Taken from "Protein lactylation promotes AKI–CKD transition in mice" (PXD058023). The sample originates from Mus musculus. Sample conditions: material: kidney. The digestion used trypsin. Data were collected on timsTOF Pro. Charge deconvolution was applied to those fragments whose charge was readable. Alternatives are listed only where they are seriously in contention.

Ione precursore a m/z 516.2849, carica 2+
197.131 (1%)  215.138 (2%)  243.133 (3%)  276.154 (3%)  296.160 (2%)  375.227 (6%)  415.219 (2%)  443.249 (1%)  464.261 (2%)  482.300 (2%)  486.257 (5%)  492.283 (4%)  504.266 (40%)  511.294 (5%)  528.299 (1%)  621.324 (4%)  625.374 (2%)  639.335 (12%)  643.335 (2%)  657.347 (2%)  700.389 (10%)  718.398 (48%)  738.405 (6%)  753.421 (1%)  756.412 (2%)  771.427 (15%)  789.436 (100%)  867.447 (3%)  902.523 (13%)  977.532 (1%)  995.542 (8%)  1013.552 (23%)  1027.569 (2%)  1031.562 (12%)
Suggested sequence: ELAK(+86.04)EVEK
Confidence in the match: 90%
Mods: hydroxyisobutyrylation on K4
Formula: C45H78N10O17
Matched intensity: 84%
Bonds covered: 6 of 7
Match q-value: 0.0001
Species: Mus musculus
Residues the ladder does not order: E7-K8
Ion assignments: 276.154 -> y2, 375.227 -> y3, 504.266 -> y4, 718.398 -> y5, 789.436 -> y6, 902.523 -> y7, 243.133 -> b2, 528.299 -> b4, 657.347 -> b5, 756.412 -> b6, 486.257 -> y4-H2O, 700.389 -> y5-H2O, 771.427 -> y6-H2O, 443.249 -> y7-NH3^2, 296.160 -> b3-H2O, 639.335 -> b5-H2O, 738.405 -> b6-H2O, 867.447 -> b7-H2O, 215.138 -> a2, 1031.562 -> parent, 415.219 -> internal AK(+86.04)E